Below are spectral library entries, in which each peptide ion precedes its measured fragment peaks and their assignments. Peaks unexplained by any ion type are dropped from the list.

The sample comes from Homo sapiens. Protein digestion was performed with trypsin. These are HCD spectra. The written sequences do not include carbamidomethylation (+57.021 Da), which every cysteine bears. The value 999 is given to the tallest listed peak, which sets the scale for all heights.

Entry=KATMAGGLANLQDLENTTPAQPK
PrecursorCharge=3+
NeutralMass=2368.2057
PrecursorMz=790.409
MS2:
• {101.071, 149} = imm(Q)
• {129.102, 591} = y1-H2O
• {130.086, 72} = y1-NH3
• {147.113, 238} = y1
• {169.097, 96} = internal-PA
• {186.087, 71} = internal-AN
• {200.139, 122} = b2
• {201.123, 161} = internal-DL-CO
• {216.098, 172} = internal-NT
• {226.154, 139} = y2-H2O
• {228.134, 78} = internal-NL
• {229.118, 92} = internal-DL
• {242.149, 148} = internal-LQ
• {243.133, 84} = b5-H2O^2
• {244.092, 251} = internal-QD
• {244.165, 999} = y2
• {297.155, 406} = internal-PAQ
• {299.171, 104} = internal-LAN
• {355.196, 101} = y3-NH3
• {357.176, 210} = internal-LQD
• {372.224, 101} = y3
• {398.202, 138} = internal-TPAQ
• {432.226, 80} = b4
• {503.263, 105} = b5
• {514.781, 126} = b11^2
• {540.313, 917} = y5
• {636.324, 142} = b13^2
• {641.360, 375} = y6
• {730.390, 297} = b8
• {742.408, 264} = y7
• {801.427, 273} = b9
• {839.430, 150} = y8-NH3
• {856.449, 430} = y8
• {898.437, 105} = b10-NH3
• {915.470, 402} = b10
• {967.485, 109} = y9-H2O
• {968.468, 97} = y9-NH3
• {985.492, 353} = y9
• {1028.552, 245} = b11
• {1098.575, 137} = y10
• {1156.611, 82} = b12
• {1196.573, 81} = y11-NH3
• {1213.604, 230} = y11
• {1271.646, 124} = b13
$$$$
Probability: 0.99